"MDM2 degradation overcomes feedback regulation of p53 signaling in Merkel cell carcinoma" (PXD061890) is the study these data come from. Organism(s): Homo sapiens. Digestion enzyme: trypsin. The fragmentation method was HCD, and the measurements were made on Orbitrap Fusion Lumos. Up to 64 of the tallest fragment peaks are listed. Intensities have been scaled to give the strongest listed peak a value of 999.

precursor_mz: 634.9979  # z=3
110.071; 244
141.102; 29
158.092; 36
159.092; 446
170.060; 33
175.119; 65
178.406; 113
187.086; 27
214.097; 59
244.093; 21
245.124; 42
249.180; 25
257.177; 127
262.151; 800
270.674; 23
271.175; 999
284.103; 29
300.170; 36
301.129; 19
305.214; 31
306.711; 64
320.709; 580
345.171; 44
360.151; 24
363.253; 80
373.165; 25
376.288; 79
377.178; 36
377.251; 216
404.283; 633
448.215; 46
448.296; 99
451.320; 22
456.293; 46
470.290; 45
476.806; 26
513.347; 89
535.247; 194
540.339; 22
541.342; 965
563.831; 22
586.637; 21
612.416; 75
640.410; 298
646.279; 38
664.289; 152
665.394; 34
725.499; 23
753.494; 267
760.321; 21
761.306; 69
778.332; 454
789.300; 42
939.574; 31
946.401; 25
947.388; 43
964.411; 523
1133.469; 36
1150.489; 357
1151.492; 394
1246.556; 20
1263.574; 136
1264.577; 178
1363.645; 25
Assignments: 175.12 y1 +R, 262.15 y2 +S, 377.18 y3 +D, 448.22 y4 +A, 535.25 y5 +S, 664.29 y6 +E, 778.33 y7 +N, 964.41 y8 +W, 1150.49 y9 +W, 1263.57 y10 +L, 404.28 b1 +(tmtpro)-V, 541.34 b2 +H, 271.18 b2^2+, 640.41 b3 +V, 320.71 b3^2+, 753.49 b4 +L, 377.25 b4^2+, 939.57 b5 +W, 470.29 b5^2+, 158.09 y1-NH3, 245.12 y2-NH3, 360.15 y3-NH3, 646.28 y6-H2O, 760.32 y7-H2O, 761.31 y7-NH3, 946.40 y8-H2O, 947.39 y8-NH3, 1133.47 y9-NH3, 1246.56 y10-NH3, 376.29 a1, 513.35 a2, 612.42 a3, 725.50 a4, 244.09 int NE, 300.17 int LW, 301.13 int WN, 345.17 int WW-CO, 373.17 int WW, 110.07 immonium H, 159.09 immonium W, 305.21 tag ion, 1151.49 y9 M+1, 1264.58 y10 M+1
Best hit: (tmtpro)-VHVLWWNESADSR (99%)
Molecular formula: C80[13C]7H128N22[15N]2O24 | Calculated monoisotopic mass: 1901.9709 Da | Matched intensity: 90% | Order not shown by the fragments: none